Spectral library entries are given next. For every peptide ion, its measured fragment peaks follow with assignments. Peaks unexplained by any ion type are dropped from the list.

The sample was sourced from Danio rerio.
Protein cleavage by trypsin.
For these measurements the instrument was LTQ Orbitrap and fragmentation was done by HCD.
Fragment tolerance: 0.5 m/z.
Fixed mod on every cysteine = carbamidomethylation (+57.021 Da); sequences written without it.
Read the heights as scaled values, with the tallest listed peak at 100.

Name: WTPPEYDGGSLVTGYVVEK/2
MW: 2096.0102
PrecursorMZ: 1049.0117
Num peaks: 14
136.1 4 imm Y
147.1 3 y1
258.2 3 y2-H2O
276.1 3 y2
375.2 10 y3
376.3 2 y3 isotope
474.3 3 y4
795.5 4 y7
857.2 6 y16 2+
905.7 100 y17 2+
1208.6 4 y12
1209.6 4 y12 isotope
1712.8 2 y16
1713.9 2 y16 isotope
P(correct): 99%

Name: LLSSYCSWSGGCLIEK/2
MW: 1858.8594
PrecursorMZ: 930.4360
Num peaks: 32
136.1 21 imm Y
147.2 29 y1
159.1 14 imm W
199.1 76 a2
227.2 61 b2
258.2 35 y2-H2O
276.2 27 y2
314.3 12 b3
383.2 11 b4-H2O
401.2 17 b4
432.2 12 y8 2+
502.2 13 y4
547.3 10 b5-NH3
662.4 21 y5
719.4 28 y6
730.4 17 y12 2+
776.3 27 y7
863.4 97 y8
864.3 16 y8 isotope
1049.5 67 y9
1050.5 24 y9 isotope
1136.6 100 y10
1137.5 31 y10 isotope
1296.6 90 y11
1297.6 58 y11 isotope
1459.7 22 y12
1460.7 18 y12 isotope
1546.7 12 y13
1547.7 5 y13 isotope
1633.7 33 y14
1634.8 31 y14 isotope
1746.7 2 y15
P(correct): 99%

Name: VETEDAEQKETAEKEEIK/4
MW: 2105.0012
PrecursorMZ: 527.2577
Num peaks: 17
129.2 18 y1-H2O
201.2 66 a2
229.1 42 b2
260.3 26 y2
522.8 29 p-H2O 4+
602.9 26 y10 2+
626.9 100 y16 3+
758.1 29 y13-H2O 2+
767.1 44 y13 2+
824.5 36 y14 2+
924.3 10 b16 2+
939.3 7 y16 2+
1030.7 4 b9
1076.7 6 y9
1186.6 6 y10-H2O
1204.6 11 y10
1332.9 5 y11
P(correct): 99%

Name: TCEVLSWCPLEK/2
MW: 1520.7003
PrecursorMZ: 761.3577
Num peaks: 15
130.1 28 y1-NH3
147.2 22 y1
258.2 21 y2-H2O
262.1 81 b2
276.2 18 y2
389.1 23 y3
391.1 44 b3
486.4 100 y4
490.1 42 b4
646.3 38 y5
919.4 42 y7
1032.6 88 y8
1033.5 55 y8 isotope
1131.5 17 y9
1260.5 18 y10
P(correct): 99%